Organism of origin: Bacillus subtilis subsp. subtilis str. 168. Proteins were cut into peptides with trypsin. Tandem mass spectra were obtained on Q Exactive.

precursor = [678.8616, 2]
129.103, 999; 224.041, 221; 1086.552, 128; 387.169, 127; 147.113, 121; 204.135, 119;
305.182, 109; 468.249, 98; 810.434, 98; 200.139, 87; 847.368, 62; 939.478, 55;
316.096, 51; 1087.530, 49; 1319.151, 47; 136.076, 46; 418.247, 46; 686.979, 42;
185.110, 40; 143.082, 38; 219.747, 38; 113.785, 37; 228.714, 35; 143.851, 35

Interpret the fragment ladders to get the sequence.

Precursor m/z 678.8616 at 2+ works out to 1355.709 Da neutral mass.

y series, C-terminal end first, starting from the mass of water plus a proton (19.018):
y1 147.113: +128.095 = K
y2 204.135: +57.022 = G
y3 305.182: +101.047 = T
y4 468.249: +163.067 = Y
y? 810.434: +342.185 = a gap that could be R + W
y? 939.478: +129.044 = E
y? 1086.552: +147.074 = F
Remainder from the last y ion to MH+: 270.16 = a gap that could be N + R

Reading from the N-terminal end, the b series starts at a proton (1.007):
b2 143.082: +142.075 = maybe A + A
b4 418.247: +275.165 = a gap that could be F + K

The complement of y 1086.552 lies 128.09 from b 143.082: K

So far the sequence reads <142.075>KFE<342.185>YTGK, with masses in place of the unread parts.

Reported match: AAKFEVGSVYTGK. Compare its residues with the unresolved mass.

142.075 = AA (calculated 142.074)
342.185 = VGSV (calculated 342.190)
Peptide mass: 1355.709 Da (calculated).

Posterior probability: 0.99
What each peak is: 147.11 = y1, 204.14 = y2, 305.18 = y3, 468.25 = y4, 810.43 = y8, 939.48 = y9, 1086.55 = y10, 143.08 = b2, 418.25 = b4, 129.10 = y1-H2O, 136.08 = immonium Y